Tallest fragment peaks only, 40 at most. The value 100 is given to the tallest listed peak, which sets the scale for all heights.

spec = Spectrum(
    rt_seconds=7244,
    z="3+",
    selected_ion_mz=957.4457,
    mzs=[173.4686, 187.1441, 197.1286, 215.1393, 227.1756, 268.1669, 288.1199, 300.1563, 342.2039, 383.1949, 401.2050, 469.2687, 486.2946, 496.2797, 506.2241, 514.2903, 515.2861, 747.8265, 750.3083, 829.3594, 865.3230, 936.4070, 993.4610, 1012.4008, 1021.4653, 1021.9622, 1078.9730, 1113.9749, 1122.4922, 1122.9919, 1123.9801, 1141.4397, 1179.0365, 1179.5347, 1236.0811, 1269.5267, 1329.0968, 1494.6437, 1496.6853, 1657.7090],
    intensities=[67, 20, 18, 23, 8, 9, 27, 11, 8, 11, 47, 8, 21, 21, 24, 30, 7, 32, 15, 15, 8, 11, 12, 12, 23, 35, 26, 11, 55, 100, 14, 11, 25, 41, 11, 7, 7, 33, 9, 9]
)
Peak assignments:
  506.22 y4+
  865.32 y7+ +DED
  1012.40 y8+ +F
  1141.44 y9+ +E
  1269.53 y10+ +K
  1494.64 y12+ +PQ
  747.83 y12++
  1657.71 y13+ +Y
  829.36 y13++
  936.41 y15++ +DV
  1021.47 y17++ +GI
  1078.97 y18++ +N[+0.9840]
  1122.49 y19++ +S
  1179.04 y20++ +L
  215.14 b2+ +IT
  401.21 b4+ +AD
  514.29 b5+ +L
  1113.97 y19-NH3++
  197.13 b2-H2O+
  268.17 b3-H2O+
  383.19 b4-H2O+
  496.28 b5-H2O+
  187.14 a2+
  486.29 a5+
  227.18 int LL
  288.12 int TAD
  300.16 int ADL
  342.20 int DLL
  1021.96 y17++ 13C
  1122.99 y19++ 13C
  1179.53 y20++ 13C
Putative peptide: ITADLLSN[+0.9840]GIDVYPQKEFDEDSEDR (very strong)
Molecular formula: C123H188N30O49 | Calculated mass: 2869.3141 Da | Precursor error: +0.4 ppm | Matched intensity: 83% | Cleavages seen: 14 of 24 | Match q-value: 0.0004 | Organism: Homo sapiens | Observed mass: 2869.315 Da | Order taken from the database: I1-T2, A3-D4, G9-I10, D11-V12, P14-Q15, D19-D21, S22-R25

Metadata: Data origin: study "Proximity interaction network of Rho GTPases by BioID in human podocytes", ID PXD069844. The biological material was derived from Homo sapiens. Sample details: material: immortalized podocytes, streptavidin pulldown; treatment: BioID bait Rac1; genotype: nucleotide-free mutant. Enzymatic digestion was performed using trypsin. Mass spectrometer used: Orbitrap Fusion.